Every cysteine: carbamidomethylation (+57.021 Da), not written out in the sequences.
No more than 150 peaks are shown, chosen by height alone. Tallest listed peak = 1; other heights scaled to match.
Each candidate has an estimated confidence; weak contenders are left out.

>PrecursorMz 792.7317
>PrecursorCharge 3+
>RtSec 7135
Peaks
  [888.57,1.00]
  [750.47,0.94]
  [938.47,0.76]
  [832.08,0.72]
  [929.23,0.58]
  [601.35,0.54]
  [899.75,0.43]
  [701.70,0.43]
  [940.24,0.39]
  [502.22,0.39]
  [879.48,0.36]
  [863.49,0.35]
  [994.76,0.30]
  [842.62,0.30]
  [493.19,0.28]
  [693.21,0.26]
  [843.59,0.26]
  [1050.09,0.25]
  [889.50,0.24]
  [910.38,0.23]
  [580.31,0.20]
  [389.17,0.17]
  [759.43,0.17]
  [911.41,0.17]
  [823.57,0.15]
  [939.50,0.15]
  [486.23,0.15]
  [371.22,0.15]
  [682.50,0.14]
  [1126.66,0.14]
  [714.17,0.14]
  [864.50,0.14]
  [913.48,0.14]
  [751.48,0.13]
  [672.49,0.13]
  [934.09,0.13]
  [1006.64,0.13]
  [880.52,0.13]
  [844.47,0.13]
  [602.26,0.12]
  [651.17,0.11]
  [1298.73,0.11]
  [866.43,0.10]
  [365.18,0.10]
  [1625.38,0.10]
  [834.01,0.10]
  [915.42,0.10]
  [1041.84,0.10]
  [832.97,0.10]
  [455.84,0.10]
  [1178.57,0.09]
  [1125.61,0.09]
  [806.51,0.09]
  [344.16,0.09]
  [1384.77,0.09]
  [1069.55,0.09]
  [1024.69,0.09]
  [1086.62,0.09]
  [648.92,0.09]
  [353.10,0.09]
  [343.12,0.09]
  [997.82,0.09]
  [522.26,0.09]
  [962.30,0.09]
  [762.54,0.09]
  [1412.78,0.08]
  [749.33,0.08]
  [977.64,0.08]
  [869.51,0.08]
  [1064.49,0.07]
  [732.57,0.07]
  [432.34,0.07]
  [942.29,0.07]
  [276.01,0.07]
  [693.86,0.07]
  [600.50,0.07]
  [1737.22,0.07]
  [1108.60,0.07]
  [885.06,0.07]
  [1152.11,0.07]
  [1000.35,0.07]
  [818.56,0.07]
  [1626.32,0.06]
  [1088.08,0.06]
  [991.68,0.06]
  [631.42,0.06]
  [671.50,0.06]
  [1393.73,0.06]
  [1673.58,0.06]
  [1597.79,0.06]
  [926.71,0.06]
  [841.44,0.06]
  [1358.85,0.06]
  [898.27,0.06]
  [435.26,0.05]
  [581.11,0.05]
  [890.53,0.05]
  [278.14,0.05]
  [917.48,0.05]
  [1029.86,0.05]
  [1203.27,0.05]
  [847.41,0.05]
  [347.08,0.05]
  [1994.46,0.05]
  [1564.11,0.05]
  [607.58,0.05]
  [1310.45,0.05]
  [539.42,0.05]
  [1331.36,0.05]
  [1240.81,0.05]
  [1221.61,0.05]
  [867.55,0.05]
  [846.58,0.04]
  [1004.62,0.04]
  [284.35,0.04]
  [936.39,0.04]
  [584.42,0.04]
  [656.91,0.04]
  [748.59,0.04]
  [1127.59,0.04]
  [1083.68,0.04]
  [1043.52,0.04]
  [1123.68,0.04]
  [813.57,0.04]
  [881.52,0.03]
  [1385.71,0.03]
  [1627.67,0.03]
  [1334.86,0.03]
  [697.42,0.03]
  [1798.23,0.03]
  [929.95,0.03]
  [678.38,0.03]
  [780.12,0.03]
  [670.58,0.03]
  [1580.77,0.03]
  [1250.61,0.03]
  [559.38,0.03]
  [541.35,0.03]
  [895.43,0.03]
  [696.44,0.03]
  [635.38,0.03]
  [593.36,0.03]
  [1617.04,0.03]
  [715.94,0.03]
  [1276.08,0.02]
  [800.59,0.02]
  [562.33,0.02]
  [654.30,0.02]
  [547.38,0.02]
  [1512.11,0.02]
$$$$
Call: (fo)-CSLLVLENELNAELGLSGASMK (more likely than not, 80%); or CS(fo)LLVLENELNAELGLSGASMK (less likely, 5%)
From protein: Apolipoprotein B-100 (APOB, P04114)
Species: Homo sapiens
Precursor neutral mass: 2375.173 Da
Ion assignments (top candidate):
- y17++, 888.57
- y8, 750.47
- y18++, 938.47
- y16++, 832.08
- y18-H2O++, 929.23
- b5, 601.35
- b4, 502.22
- y17-H2O++, 879.48
- y9, 863.49
- y19++, 994.76
- b15++, 842.62
- y5, 493.19
- b12++ or y7, 693.21
- b20++, 1050.09
- y6, 580.31
- b3, 389.17
- b3-H2O, 371.22
- y9 isotope, 864.50
- y8 isotope, 751.48
- b19++, 1006.64
- b5 isotope, 602.26
- y3, 365.18
- b12, 1384.77
- b9-NH3, 1069.55
- b9, 1086.62
- b2, 276.01
- y2, 278.14
- b12 isotope, 1385.71
- b6-H2O, 696.44
- y6-H2O, 562.33

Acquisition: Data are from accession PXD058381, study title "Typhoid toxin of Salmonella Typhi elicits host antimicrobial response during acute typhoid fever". The biological source of the sample is Homo sapiens. Sample details: material: blood plasma, immunodepleted of 14 abundant proteins. Peptides were generated by digestion with trypsin. Mass spectrometer LTQ Orbitrap Elite, fragmentation CID. Low-resolution MS/MS; allow 0.5 m/z on fragment masses.